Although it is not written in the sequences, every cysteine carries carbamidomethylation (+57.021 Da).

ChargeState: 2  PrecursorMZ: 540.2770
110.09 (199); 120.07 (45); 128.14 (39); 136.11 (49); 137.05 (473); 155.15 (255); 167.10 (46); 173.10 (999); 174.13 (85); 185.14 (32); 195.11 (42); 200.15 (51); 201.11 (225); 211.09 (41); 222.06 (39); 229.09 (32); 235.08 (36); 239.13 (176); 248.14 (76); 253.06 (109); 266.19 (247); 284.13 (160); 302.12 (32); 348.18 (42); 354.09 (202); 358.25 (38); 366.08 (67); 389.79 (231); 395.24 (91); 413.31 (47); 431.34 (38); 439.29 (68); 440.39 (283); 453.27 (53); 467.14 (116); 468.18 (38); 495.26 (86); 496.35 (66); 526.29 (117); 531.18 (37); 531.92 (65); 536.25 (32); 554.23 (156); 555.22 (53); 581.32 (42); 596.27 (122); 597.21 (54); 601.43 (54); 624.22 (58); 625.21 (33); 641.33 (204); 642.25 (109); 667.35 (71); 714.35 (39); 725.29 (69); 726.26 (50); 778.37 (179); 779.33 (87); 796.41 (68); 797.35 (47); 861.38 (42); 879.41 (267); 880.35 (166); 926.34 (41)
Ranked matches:
1. SITHDIEEK(+8)	99%
Modifications: a heavy SILAC label on K9; Calculated mass: 1078.5386 Da; Intensity explained: 68%; Backbone bonds with an ion: 7 of 8; Protein: Septin-9 (SEPTIN9, Q9UHD8); Position in protein: 344-352; Organism: Homo sapiens; Precursor neutral mass: 1078.539 Da; Residues whose order the peaks leave open: S1-I2
Marked peaks: y1 at 155.15; y3 at 413.31; y4 at 526.29; y5 at 641.33; y6 at 778.37; y7 at 879.41; y7²⁺ at 440.39; b2 at 201.11; b3 at 302.12; b4 at 439.29; b5 at 554.23; b6 at 667.35; b7 at 796.41; y1-H2O at 137.05; y2-H2O at 266.19; y3-H2O at 395.24; y5-NH3 at 624.22; y7-H2O at 861.38; b5-H2O at 536.25; a2 at 173.10; y2 or b3-H2O at 284.13; y6²⁺ or b7-H2O²⁺ at 389.79; Imm-H at 110.09; b5 isotope at 555.22; y5 isotope at 642.25; y6 isotope at 779.33; y7 isotope at 880.35

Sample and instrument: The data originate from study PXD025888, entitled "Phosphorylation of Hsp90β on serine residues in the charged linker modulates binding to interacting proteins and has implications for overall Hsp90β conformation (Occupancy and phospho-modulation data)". Derived from Homo sapiens. MS instrument: Orbitrap Fusion. Fragment m/z values are accurate only to about 0.5.